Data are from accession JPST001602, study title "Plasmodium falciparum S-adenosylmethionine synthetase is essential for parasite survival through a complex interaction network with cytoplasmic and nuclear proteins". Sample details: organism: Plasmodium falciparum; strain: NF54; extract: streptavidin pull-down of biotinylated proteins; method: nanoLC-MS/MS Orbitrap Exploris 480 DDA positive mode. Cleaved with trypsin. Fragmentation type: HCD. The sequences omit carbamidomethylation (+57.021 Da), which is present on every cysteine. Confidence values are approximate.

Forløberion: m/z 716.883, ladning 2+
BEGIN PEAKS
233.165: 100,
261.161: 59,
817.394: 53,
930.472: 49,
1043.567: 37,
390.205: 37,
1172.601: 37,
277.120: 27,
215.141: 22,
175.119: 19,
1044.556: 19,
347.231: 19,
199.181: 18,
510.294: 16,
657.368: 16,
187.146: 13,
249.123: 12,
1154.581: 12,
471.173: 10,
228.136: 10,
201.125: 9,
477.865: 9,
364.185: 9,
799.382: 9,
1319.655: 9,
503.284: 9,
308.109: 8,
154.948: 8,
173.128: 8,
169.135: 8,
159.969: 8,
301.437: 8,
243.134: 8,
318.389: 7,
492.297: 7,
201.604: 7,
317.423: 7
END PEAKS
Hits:
#1 LFELICFYSLK	99%
Modifications: only the fixed ones; Molecular formula: C70H105N13O17S; Theoretical neutral mass: 1431.7472 Da; Intensity explained: 80%; Backbone bonds with an ion: 8 of 10; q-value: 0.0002; Precursor neutral mass: 1431.751 Da; Residues the ladder does not order: S9-K11
Explained peaks: y3 at 347.231; y4 at 510.294; y5 at 657.368; y6 at 817.394; y7 at 930.472; y8 at 1043.567; y9 at 1172.601; y10 at 1319.655; b2 at 261.161; b3 at 390.205; b4 at 503.284; y6-18 at 799.382; y9-18 at 1154.581; a2 at 233.165; int. SL-28 at 173.128; int. SL at 201.125; int. EL-28 at 215.141; int. EL at 243.134; int. FE-28 at 249.123; int. FE at 277.120; int. CF at 308.109; int. YSL at 364.185; int. CFY at 471.173